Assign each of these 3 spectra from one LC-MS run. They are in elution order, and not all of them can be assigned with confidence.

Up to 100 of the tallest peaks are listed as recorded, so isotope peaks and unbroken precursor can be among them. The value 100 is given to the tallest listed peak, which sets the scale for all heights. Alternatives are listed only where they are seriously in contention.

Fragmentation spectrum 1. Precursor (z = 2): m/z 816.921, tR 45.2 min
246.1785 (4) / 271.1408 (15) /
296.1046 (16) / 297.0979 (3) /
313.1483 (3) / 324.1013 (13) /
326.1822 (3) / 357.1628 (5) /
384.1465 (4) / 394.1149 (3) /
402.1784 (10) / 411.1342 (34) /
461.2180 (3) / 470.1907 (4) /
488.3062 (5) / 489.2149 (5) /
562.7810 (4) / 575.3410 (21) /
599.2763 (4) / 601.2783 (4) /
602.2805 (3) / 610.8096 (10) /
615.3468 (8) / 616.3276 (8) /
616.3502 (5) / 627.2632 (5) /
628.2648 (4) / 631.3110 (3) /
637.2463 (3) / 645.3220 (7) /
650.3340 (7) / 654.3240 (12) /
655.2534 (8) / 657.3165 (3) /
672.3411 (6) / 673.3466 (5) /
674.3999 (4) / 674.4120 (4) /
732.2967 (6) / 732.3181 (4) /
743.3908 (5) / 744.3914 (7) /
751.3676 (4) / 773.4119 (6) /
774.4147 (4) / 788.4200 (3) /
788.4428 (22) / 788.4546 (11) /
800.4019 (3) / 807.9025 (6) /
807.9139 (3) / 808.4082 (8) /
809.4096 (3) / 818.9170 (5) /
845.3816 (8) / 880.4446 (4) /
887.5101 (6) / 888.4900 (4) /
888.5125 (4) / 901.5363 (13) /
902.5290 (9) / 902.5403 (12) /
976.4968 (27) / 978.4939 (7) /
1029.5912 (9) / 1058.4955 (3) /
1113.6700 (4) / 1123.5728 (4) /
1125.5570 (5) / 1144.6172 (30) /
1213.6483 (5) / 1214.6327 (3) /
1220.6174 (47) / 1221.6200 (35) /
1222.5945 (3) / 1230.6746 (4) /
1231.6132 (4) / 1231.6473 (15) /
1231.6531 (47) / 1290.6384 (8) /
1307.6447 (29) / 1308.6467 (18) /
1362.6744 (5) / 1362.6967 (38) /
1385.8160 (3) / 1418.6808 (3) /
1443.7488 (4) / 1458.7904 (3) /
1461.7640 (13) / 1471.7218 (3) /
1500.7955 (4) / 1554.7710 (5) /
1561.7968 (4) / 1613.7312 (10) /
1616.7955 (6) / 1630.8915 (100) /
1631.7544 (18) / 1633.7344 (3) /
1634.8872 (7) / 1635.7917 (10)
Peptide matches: {"GNVMSN(deam)QINVSELVK": "95%", "GNVMSNQ(deam)INVSELVK": "5%"}
Calculated monoisotopic mass: 1631.8189 Da
Bonds covered: 12 of 14
Taxon: Chryseobacterium nematophagum
Labelled peaks under the best match:
- y2, 246.18
- b3, 271.14
- b4, 402.18
- a5, 461.22
- y4, 488.31
- b5, 489.21
- y5, 575.34
- y11(2+), 616.33
- y6, 674.41
- b7, 732.30
- y14(2+), 788.42
- y7, 788.45
- prec-H2O(2+), 807.91
- prec-NH3(2+), 808.41
- b8, 845.38
- y8, 901.54
- y8 iso1, 902.54
- y9, 1029.59
- b10, 1058.50
- y10, 1144.62
- y11-H2O, 1213.65
- y11-NH3, 1214.63
- y11, 1231.65
- y12, 1362.70
- y13-H2O, 1443.75
- y13, 1461.76

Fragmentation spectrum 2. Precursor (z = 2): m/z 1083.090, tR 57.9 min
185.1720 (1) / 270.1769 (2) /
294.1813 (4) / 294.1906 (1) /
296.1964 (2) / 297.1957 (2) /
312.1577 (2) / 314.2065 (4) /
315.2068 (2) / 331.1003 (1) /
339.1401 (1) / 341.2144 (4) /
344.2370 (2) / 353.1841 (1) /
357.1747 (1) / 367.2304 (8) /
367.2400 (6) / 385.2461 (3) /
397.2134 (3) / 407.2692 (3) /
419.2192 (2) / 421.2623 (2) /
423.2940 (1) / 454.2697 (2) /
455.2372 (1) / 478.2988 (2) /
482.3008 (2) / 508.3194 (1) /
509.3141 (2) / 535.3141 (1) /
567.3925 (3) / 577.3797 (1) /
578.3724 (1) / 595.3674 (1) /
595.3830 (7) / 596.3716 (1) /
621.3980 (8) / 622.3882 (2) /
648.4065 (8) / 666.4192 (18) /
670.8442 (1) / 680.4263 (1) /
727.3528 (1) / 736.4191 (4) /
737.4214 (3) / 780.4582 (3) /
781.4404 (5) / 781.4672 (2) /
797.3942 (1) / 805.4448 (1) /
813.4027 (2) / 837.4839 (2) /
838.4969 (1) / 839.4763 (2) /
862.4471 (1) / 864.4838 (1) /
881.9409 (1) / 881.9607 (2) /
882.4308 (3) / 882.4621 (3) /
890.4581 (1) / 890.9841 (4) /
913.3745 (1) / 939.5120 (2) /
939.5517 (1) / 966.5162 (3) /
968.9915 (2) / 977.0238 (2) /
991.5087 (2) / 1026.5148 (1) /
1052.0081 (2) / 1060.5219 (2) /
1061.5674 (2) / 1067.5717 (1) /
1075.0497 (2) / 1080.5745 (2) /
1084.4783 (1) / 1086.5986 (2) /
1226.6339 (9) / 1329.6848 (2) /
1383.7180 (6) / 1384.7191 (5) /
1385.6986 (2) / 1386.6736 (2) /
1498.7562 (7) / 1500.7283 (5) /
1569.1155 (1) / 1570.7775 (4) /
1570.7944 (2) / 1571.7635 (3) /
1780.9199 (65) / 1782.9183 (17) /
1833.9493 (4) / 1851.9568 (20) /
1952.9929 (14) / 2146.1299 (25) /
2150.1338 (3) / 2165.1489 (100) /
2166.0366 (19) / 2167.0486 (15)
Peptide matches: {"LVTAPLAN(deam)GTFNTQDLTLFK": "60%", "LVTAPLANGTFN(deam)TQDLTLFK": "5%"}
Labelled peaks under the best match:
- y2, 294.18
- b3-H2O, 296.20
- b3, 314.21
- internal-QDL, 357.17
- b4-H2O, 367.23
- b4, 385.25
- y3, 407.27
- b5, 482.30
- y4, 508.32
- b6-H2O, 577.38
- b6, 595.38
- y5, 621.40
- b7-H2O, 648.41
- b7, 666.42
- y6, 736.42
- y6 iso1, 737.42
- b8, 781.44
- y7, 864.48
- y16-H2O(2+), 881.96
- y16-NH3(2+), 882.43
- y16-H2O(2+) iso1, 882.46
- b10, 939.51
- y9-H2O, 1061.57
- b11, 1086.60
- y10, 1226.63
- y14, 1570.78
- y16, 1780.92
- y17-H2O, 1833.95
- y17, 1851.96
- y18, 1952.99
- prec, 2165.15

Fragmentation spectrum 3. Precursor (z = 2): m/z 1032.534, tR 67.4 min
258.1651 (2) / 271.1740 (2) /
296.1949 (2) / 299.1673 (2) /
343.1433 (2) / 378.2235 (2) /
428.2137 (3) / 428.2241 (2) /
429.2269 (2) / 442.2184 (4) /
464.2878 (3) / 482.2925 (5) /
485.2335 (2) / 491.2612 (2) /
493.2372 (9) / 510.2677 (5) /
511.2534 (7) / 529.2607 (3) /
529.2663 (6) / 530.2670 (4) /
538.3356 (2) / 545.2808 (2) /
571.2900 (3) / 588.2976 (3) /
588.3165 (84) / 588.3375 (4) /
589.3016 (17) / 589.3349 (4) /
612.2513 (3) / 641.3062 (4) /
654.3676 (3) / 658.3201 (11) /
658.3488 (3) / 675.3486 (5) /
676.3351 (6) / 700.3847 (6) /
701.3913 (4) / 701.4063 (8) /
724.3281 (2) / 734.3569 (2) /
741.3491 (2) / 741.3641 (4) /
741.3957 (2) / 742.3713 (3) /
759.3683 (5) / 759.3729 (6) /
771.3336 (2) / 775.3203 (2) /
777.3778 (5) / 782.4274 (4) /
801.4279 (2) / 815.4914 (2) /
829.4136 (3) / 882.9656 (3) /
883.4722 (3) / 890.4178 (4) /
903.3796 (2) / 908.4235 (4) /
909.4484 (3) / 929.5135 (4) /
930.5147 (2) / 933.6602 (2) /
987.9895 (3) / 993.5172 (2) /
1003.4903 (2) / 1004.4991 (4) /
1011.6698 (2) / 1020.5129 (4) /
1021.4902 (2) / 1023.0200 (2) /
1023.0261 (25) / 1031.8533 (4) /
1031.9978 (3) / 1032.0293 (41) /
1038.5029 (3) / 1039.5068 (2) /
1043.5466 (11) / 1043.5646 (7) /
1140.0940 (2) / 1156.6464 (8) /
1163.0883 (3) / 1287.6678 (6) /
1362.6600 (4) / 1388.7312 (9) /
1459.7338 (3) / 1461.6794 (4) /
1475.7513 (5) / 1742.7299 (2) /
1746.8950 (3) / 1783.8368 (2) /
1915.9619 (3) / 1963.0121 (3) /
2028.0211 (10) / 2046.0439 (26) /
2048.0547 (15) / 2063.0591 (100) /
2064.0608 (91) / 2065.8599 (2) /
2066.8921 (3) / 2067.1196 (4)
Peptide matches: {"QGLQTFTMINDLIPNMVK picked at isotope +1": "90%"}
Calculated monoisotopic mass: 2062.0591 Da
Bonds covered: 9 of 17
Labelled peaks:
- a3, 271.17
- b3, 299.17
- internal-PNM, 343.14
- y4, 491.26
- b5-H2O, 510.27
- b5-NH3, 511.25
- y5-NH3, 571.29
- y5, 588.32
- b6-NH3, 658.32
- b6, 675.35
- y6, 701.41
- b7-NH3, 759.37
- y15(2+), 882.97
- y15(2+) iso1, 883.47
- b8-NH3, 890.42
- y8, 929.51
- y8 iso1, 930.51
- b9-NH3, 1003.49
- b9-NH3 iso1, 1004.50
- b9, 1020.51
- prec-H2O(2+), 1023.03
- prec(2+), 1032.03
- y9, 1043.55
- y10, 1156.65
- y11, 1287.67
- b12, 1362.66
- y12, 1388.73
- b13, 1475.75
- y15-H2O, 1746.90
- prec, 2063.06
- prec iso1, 2064.06

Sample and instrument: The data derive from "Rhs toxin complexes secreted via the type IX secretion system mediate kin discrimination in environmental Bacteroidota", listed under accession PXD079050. Species of origin: Chryseobacterium nematophagum. Conditions of this sample: material: culture supernatant (secreted proteins); genotype: wild type; time: overnight culture; extract: TCA precipitation. The peptides come from proteins digested with trypsin. MS used: timsTOF HT.